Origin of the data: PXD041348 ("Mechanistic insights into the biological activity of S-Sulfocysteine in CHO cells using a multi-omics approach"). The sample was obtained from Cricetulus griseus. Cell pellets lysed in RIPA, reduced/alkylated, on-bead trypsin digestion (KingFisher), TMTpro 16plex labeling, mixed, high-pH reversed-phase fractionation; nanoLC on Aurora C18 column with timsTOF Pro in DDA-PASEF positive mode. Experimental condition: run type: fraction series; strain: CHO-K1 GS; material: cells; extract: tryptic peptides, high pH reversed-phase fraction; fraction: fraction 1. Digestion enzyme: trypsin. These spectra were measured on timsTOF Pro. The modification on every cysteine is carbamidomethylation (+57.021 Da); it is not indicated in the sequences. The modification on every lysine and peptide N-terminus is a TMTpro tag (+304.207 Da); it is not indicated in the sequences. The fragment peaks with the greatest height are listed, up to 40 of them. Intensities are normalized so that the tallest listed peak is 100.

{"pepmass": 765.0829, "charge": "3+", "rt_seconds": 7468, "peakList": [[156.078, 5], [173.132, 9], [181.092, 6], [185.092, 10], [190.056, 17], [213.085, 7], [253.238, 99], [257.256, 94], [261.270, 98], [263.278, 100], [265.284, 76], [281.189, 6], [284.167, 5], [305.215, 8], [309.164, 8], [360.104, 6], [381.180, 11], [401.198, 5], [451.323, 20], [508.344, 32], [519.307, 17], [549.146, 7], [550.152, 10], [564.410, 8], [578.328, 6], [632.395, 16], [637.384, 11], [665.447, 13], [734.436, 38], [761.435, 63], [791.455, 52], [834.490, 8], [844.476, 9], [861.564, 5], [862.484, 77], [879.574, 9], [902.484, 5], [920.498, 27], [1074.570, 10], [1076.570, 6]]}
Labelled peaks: 451.323 [y1]; 508.344 [y2]; 637.384 [y3]; 734.436 [y4]; 791.455 [y5]; 920.498 [y6]; 519.307 [b2]; 632.395 [b3]; 761.435 [b4]; 862.484 [b5]; 1074.570 [b7]; 902.484 [y6-H2O]; 844.476 [b5-H2O]; 834.490 [a5]; 305.215 [intact tag]
Best candidate: VDIETPDVSLEGPEGK (confidence 0.99)
PTMs: only the fixed ones
Formula: C88[13C]14H167N19[15N]4O35
Monoisotopic mass: 2292.2346 Da
Error: -3.4 ppm
Explained intensity: 39%
Backbone bonds with an ion: 11 of 15